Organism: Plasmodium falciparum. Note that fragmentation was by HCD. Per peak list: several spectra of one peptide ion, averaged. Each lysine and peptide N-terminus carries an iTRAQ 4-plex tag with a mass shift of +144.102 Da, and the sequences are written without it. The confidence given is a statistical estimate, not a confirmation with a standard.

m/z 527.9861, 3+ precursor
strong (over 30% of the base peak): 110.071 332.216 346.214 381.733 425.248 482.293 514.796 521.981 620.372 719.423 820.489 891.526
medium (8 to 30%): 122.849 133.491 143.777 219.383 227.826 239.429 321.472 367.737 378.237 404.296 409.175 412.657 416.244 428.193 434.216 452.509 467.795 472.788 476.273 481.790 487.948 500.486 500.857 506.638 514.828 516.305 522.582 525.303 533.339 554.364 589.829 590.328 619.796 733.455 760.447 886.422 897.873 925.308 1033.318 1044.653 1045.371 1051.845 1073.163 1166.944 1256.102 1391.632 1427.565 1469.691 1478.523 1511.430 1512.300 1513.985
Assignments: y2 = 404.296, y3 = 533.339, y4 = 620.372, y5 = 733.455, y6 = 820.489, y7 = 891.526, y8++ = 514.796, b2 = 554.364, b3++ = 346.214, b4++ = 381.733, b5++ = 425.248, b6++ = 481.790, b7++ = 525.303, b8++ = 589.829, b5-H2O++ = 416.244, b6-H2O++ = 472.788, prec-H2O+++ = 521.981, immonium H = 110.071, b8++ isotope = 590.328
Call: KHHASISELK
Certainty: very high
Close rivals: n/a
Modifications: only the fixed ones
Formula: C62[13C]9H120N19[15N]3O18
Bond coverage: 7 of 9